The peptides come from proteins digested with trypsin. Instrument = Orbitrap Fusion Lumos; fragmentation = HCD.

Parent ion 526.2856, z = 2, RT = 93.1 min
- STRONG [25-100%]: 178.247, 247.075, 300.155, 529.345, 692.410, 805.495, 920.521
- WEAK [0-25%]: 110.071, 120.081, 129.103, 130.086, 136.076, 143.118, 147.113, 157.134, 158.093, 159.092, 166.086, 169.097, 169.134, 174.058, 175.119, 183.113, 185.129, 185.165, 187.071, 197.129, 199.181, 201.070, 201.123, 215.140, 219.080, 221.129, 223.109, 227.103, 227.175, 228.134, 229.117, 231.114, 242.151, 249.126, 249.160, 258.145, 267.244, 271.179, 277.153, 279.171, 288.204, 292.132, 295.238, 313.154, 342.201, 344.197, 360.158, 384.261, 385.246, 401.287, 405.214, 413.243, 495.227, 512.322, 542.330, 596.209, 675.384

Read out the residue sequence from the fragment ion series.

The neutral mass of the precursor (m/z 526.2856, 2+) is 1050.557 Da.

Reading from the C-terminal end, the y series starts at water plus a proton (19.018):
y1 175.119: +156.101 = R
y2 288.204: +113.085 = L/I
y3 401.287: +113.083 = L/I
y4 529.345: +128.058 = Q
y5 692.410: +163.065 = Y
y6 805.495: +113.085 = L/I
y7 920.521: +115.026 = D
From the final y ion to the whole peptide (MH+): 131.04 = M

b series | from N-terminus | start H+ (1.007):
b2 247.075: +246.068 = possibly D + M (order not shown)
b3 360.158: +113.083 = L/I

The sequence assigned to this spectrum is MDIYQLLR, and its computed mass is 1050.553 Da. These steps cannot tell L from I.

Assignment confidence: 99%
Interpreted peaks: 136.076 imm Y, 158.093 y1-NH3, 175.119 y1, 199.181 internal LL-CO, 201.123 internal DI-CO, 219.080 a2, 227.175 internal LL, 229.117 internal DI, 242.151 internal QL, 247.075 b2, 249.160 internal IY-CO, 271.179 y2-NH3, 277.153 internal IY, 288.204 y2, 292.132 internal YQ, 360.158 b3, 384.261 y3-NH3, 401.287 y3, 405.214 internal IYQ, 512.322 y4-NH3, 529.345 y4, 675.384 y5-NH3, 692.410 y5, 805.495 y6, 920.521 y7